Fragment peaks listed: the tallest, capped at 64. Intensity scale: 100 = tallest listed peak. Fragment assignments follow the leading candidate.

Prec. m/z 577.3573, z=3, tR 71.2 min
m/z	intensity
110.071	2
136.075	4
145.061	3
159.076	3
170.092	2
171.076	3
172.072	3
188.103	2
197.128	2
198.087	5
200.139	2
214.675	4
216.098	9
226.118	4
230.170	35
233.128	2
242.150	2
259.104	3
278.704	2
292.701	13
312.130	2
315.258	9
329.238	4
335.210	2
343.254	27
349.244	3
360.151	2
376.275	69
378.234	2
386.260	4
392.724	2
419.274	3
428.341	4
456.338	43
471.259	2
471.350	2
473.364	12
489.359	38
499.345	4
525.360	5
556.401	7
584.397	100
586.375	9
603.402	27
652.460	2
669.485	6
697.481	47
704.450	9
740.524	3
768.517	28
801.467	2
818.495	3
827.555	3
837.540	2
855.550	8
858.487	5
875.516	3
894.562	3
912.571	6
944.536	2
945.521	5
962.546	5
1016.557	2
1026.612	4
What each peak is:
145.06,internal SG
159.08,internal AS
172.07,internal GN
188.10,internal NT-CO
198.09,internal NT-H2O
216.10,internal NT
230.17,cleaved tag
242.15,internal IQ
259.10,internal SGN
315.26,a1+
343.25,b1+
360.15,internal SGNT
376.28,y1+
428.34,a2+
456.34,b2+
471.35,y2-H2O+
489.36,y2+
556.40,a3+
584.40,b3+
586.38,y3-NH3+
603.40,y3+
669.49,a4+
697.48,b4+
704.45,y4+
740.52,a5+
768.52,b5+
801.47,y5-NH3+
818.50,y5+
827.56,a6+
837.54,b6-H2O+
855.55,b6+
858.49,y6-NH3+
875.52,y6+
894.56,b7-H2O+
912.57,b7+
944.54,y7-H2O+
945.52,y7-NH3+
962.55,y7+
1016.56,y8-NH3+
1026.61,b8+
Candidate: [+229.1629]-LIQLASGNTNLK[+229.1629] (very high, 99%)
Formula: C71[13C]8H138N18[15N]2O22 | Calculated monoisotopic mass: 1729.0504 Da | Precursor error: -0.2 ppm | Bond coverage: 11 of 11 | Observed mass: 1729.050 Da

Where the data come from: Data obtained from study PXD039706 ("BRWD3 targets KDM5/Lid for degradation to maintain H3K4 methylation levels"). The biological source of the sample is Drosophila melanogaster. Recorded for this sample: material: embryos; time: 18-24 h after egg laying; extract: anti-HA immunoprecipitation; mixed conditions: BRWD3-HA IP and Oregon-R control IP, 3 replicates each. The proteins had been digested by trypsin. The peptide ions were fragmented by HCD; the mass spectrometer was Orbitrap Fusion.